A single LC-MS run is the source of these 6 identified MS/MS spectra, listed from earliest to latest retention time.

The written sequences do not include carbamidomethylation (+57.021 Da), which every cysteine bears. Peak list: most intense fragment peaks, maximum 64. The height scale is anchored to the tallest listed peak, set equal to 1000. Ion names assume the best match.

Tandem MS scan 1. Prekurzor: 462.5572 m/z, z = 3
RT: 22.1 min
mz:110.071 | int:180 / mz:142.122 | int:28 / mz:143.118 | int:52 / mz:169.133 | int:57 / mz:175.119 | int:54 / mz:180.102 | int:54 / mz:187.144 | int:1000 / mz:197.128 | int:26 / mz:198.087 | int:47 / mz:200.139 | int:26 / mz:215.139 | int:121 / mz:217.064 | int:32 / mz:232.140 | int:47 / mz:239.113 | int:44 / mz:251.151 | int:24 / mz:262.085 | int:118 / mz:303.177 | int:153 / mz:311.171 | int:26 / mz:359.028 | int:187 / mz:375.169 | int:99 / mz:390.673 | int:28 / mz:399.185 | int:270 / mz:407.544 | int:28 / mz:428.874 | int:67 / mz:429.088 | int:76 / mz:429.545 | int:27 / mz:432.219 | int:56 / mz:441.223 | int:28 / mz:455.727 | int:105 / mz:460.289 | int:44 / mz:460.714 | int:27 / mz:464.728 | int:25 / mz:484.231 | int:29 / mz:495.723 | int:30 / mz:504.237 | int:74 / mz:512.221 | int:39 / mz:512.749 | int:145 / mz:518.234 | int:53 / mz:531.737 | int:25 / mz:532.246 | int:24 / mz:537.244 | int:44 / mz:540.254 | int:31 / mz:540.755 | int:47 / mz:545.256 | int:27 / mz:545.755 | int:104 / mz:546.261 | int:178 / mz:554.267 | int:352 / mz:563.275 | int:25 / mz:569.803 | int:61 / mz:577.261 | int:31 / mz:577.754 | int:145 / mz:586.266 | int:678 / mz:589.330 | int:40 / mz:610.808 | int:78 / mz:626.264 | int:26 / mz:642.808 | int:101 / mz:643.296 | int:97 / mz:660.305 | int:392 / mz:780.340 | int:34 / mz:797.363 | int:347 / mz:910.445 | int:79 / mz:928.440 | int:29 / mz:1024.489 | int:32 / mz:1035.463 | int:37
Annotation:
- 175.119: y1 +R
- 232.140: y2 +G
- 303.177: y3 +A
- 432.219: y4 +E
- 546.261: y5 +N
- 660.305: y6 +N
- 797.363: y7 +H
- 399.185: y7^2
- 910.445: y8 +L
- 455.727: y8^2
- 1024.489: y9 +N
- 512.749: y9^2
- 586.266: y10^2 +M(ox)
- 642.808: y11^2 +L
- 428.874: y11^3
- 215.139: b2 +TL
- 780.340: y7-NH3
- 390.673: y7-NH3^2
- 504.237: y9-NH3^2
- 554.267: y10-CH4SO^2
- 577.261: y10-H2O^2
- 577.754: y10-NH3^2
- 610.808: y11-CH4SO^2
- 197.128: b2-H2O
- 187.144: a2
- 441.223: precursor-CH4SO^3
- 251.151: internal-LH
- 262.085: internal-M(ox)N
- 375.169: internal-LM(ox)N
- 110.071: Imm-H
Best hit: TLM(ox)NLHNNEAGR (confident, 99%)
Modified residues: oxidation on M3
Calculated mass: 1384.6517 Da
Intensity explained: 77%

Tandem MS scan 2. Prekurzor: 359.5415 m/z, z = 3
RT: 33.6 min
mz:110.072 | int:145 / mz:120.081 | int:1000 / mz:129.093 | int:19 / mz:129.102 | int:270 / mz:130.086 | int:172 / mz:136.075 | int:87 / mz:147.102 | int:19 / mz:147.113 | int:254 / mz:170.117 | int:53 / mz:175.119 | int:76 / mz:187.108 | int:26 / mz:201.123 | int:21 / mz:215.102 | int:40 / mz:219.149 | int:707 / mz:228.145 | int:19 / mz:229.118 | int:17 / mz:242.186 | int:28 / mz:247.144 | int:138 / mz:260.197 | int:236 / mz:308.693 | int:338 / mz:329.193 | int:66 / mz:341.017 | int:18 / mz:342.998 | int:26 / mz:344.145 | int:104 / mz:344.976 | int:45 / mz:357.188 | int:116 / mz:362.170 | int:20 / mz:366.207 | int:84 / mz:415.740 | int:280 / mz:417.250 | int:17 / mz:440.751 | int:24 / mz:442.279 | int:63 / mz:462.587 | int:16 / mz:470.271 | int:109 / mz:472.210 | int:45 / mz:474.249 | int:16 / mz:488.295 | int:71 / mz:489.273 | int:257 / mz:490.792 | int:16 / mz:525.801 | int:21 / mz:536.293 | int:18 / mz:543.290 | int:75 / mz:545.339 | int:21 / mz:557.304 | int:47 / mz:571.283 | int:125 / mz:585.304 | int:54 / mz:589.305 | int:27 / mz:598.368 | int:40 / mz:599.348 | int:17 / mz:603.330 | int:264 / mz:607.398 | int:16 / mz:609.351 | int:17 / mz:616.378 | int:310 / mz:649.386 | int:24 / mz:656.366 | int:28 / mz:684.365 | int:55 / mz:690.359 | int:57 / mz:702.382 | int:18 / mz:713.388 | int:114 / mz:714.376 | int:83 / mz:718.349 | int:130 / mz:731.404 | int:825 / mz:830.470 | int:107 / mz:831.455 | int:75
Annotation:
- 147.113: y1 +K
- 260.197: y2 +I
- 545.339: y4 +RE
- 616.378: y5 +A
- 308.693: y5^2
- 731.404: y6 +D
- 366.207: y6^2
- 830.470: y7 +V
- 415.740: y7^2
- 489.273: y8^2 +F
- 247.144: b2 +VF
- 129.102: y1-H2O
- 130.086: y1-NH3
- 242.186: y2-H2O
- 598.368: y5-H2O
- 599.348: y5-NH3
- 713.388: y6-H2O
- 714.376: y6-NH3
- 219.149: a2
- 187.108: internal-VD-CO
- 215.102: internal-VD
- 228.145: internal-AR
- 357.188: internal-ARE
- 362.170: internal-FVD
- 470.271: internal-AREI
- 120.081: Imm-F
Best hit: VFVDAREIK (confident, 99%)
Modified residues: none
Calculated mass: 1075.6026 Da
Intensity explained: 74%

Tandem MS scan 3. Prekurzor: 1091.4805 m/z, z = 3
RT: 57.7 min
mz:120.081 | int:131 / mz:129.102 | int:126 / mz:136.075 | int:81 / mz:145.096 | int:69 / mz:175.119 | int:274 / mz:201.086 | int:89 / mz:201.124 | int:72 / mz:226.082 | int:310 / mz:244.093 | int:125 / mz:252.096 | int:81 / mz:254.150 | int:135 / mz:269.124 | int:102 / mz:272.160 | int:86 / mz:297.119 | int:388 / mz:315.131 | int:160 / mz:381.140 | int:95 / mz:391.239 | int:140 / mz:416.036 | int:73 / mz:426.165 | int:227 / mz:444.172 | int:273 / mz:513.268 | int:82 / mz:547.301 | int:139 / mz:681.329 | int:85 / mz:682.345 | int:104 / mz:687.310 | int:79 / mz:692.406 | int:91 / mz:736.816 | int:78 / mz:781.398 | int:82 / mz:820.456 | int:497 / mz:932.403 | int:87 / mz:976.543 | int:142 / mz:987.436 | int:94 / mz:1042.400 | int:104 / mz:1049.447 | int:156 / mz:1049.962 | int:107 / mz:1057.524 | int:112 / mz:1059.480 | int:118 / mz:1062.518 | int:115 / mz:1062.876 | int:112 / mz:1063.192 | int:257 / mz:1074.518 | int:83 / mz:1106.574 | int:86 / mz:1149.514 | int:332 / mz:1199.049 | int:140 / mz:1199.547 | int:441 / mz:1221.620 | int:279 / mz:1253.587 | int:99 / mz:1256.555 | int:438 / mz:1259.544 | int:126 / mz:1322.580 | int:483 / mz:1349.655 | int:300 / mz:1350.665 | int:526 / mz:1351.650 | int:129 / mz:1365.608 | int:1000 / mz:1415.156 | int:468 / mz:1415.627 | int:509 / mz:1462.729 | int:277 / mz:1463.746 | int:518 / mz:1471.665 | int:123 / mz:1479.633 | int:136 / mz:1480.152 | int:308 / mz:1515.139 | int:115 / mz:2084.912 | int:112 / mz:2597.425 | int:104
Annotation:
- 175.119: y1 +R
- 1059.480: y8
- 1259.544: y10 +AE
- 932.403: y15^2
- 1049.447: y17^2 +AY
- 1149.514: y19^2 +SL
- 1199.049: y20^2 +V
- 1256.555: y21^2 +D
- 1365.608: y23^2 +SM
- 1415.156: y24^2 +V
- 1479.633: y25^2 +E
- 244.093: b2 +EN
- 315.131: b3 +A
- 444.172: b4 +E
- 2084.912: b19
- 226.082: b2-H2O
- 297.119: b3-H2O
- 426.165: b4-H2O
- 254.150: internal-SLA-H2O
- 272.160: internal-SLA
- 120.081: Imm-F
- 136.075: Imm-Y
Best hit: ENAEVSMDVSLAYRDDAFAEWTEMAHER (probable, 90%)
Modified residues: none
Calculated mass: 3271.4186 Da
Intensity explained: 41%

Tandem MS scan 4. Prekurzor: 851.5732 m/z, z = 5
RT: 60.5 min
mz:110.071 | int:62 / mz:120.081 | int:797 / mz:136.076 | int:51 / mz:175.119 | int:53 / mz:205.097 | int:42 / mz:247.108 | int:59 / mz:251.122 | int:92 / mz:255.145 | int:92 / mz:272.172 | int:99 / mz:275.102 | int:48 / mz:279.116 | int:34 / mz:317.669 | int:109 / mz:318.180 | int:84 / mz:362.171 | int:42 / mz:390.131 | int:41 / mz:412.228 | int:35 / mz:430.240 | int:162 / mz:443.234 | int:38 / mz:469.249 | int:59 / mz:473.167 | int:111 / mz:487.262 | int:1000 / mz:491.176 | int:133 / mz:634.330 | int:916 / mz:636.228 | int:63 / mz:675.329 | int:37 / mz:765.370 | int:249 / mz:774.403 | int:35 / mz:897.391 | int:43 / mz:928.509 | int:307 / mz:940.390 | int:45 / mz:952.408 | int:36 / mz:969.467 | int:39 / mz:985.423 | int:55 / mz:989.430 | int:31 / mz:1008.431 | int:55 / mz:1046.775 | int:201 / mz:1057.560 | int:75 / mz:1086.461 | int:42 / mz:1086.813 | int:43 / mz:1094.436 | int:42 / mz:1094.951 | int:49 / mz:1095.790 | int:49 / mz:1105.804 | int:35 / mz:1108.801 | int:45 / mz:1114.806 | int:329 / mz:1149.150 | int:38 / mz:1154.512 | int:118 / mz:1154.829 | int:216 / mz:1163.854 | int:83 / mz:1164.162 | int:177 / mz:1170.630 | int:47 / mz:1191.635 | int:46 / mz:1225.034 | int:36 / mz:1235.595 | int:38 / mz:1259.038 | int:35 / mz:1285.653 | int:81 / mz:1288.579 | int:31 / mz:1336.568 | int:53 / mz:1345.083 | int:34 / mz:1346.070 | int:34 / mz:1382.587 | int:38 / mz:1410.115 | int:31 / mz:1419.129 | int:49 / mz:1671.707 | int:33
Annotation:
- 175.119: y1 +R
- 272.172: y2 +P
- 430.240: y4 +GT
- 487.262: y5 +G
- 634.330: y6 +F
- 317.669: y6^2
- 765.370: y7 +M
- 969.467: y9 +GF
- 1288.579: y12 +GDF
- 275.102: b2 +(pyro)-QY
- 390.131: b3 +D
- 491.176: b4 +T
- 1382.587: b12
- 1008.431: b18^2
- 1094.436: b20^2 +GD
- 1336.568: b24^2
- 1410.115: b25^2 +F
- 989.430: b26^3 +F
- 1046.775: b28^3 +GD
- 1095.790: b29^3 +F
- 1671.707: b30^2 +G
- 1114.806: b30^3
- 255.145: y2-NH3
- 412.228: y4-H2O
- 469.249: y5-H2O
- 473.167: b4-H2O
- 636.228: b5-H2O
- 1259.038: b23-H2O^2
- 247.108: a2
- 205.097: internal-FG
- 251.122: internal-FM-CO
- 279.116: internal-FM
- 110.071: Imm-H
- 120.081: Imm-F
- 136.076: Imm-Y
Best hit: (pyro)-QYDTYGEEGLKDGHQSSHGDIFSHFFGDFGFMFGGTPR (probable, 90%)
Modified residues: cyclisation to pyroglutamate on the N-terminus
Calculated mass: 4252.8286 Da
Intensity explained: 72%

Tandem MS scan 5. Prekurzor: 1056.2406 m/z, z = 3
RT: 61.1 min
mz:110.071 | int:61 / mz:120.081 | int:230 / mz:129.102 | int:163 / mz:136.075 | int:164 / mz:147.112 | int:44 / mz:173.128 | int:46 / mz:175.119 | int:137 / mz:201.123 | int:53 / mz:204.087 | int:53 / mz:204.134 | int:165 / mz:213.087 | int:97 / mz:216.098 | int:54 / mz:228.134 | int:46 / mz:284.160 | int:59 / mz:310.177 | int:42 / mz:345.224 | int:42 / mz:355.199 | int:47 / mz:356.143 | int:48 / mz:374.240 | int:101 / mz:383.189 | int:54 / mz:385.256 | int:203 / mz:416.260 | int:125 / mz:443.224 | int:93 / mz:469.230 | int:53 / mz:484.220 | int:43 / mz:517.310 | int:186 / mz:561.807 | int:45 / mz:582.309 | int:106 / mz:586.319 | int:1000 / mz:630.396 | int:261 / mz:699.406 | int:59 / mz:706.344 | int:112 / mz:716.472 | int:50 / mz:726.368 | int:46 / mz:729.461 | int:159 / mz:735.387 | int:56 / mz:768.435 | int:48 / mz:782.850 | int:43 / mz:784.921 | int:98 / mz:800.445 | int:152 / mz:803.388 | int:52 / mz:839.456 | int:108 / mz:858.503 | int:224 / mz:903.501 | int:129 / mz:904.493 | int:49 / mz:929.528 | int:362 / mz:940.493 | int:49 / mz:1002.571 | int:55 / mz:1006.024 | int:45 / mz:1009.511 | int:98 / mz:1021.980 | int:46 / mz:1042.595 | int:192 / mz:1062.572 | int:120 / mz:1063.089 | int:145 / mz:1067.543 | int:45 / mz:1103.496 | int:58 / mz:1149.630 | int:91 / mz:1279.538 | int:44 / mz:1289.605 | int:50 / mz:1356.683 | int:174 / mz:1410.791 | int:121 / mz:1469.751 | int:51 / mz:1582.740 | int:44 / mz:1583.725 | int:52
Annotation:
- 147.112: y1 +K
- 204.134: y2 +G
- 374.240: y4 +GI
- 586.319: y6 +PD
- 699.406: y7 +I
- 800.445: y8 +T
- 1042.595: y10 +LE
- 469.230: b4
- 582.309: b5 +I
- 726.368: b7 +SG
- 839.456: b8 +L
- 940.493: b9 +T
- 1356.683: b13
- 1469.751: b14 +L
- 129.102: y1-H2O
- 1009.511: b10-H2O
- 228.134: internal-GIG
- 356.143: internal-PEE
- 443.224: internal-ISQN
Best hit: LPEEISGLTSLTDLVISQNLLETIPDGIGK as its M+1 isotope (probable, 85%)
Modified residues: none
Calculated mass: 3164.7068 Da
Intensity explained: 39%

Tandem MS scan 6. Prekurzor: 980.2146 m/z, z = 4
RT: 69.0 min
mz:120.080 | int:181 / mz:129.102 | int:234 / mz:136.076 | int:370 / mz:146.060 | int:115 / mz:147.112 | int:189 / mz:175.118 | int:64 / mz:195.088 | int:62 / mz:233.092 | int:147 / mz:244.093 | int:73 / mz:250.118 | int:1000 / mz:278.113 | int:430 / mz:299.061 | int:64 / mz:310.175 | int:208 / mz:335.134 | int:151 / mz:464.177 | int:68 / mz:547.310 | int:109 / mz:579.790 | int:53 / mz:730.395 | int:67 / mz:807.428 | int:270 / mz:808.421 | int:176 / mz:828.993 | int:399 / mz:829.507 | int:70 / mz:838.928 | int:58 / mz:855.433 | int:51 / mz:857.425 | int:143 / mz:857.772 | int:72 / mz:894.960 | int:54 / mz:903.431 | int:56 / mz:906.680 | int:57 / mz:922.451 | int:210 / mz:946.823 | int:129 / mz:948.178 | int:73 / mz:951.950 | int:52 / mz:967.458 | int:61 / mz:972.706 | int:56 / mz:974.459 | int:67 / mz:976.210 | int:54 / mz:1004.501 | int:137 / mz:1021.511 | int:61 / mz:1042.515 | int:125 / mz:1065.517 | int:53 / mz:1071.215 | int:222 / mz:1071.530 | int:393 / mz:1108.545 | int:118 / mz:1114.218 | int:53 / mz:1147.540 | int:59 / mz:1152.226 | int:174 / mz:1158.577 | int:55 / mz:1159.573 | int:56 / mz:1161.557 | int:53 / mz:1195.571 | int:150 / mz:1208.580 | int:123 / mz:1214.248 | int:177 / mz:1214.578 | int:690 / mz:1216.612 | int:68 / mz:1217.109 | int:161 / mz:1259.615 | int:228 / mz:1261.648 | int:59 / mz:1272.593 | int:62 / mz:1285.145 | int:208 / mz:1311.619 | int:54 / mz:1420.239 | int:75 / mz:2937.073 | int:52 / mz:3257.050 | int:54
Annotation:
- 147.112: y1 +K
- 310.175: y2 +Y
- 807.428: y7
- 922.451: y8 +D
- 1021.511: y9 +V
- 1158.577: y10 +H
- 579.790: y10^2
- 1259.615: y11 +T
- 894.960: y16^2
- 1216.612: y22^2
- 1285.145: y23^2 +H
- 946.823: y26^3 +LGV
- 1152.226: y32^3
- 1214.248: y34^3 +GE
- 278.113: b2 +NY
- 335.134: b3 +G
- 464.177: b4 +E
- 129.102: y1-H2O
- 1004.501: y9-NH3
- 250.118: a2
- 244.093: internal-DQ
- 136.076: Imm-Y
- 1159.573: y10 13C
- 1214.578: y34^3 13C
- 1217.109: y22^2 13C
Best hit: NYGEDQSNGDLGVHSGEELQLTTTITHVDGPTEIYK (probable, 90%)
Modified residues: none
Calculated mass: 3916.8239 Da
Intensity explained: 58%

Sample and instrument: Species sampled: Homo sapiens. Digestion enzyme: trypsin. The technique used to fragment the peptides was HCD.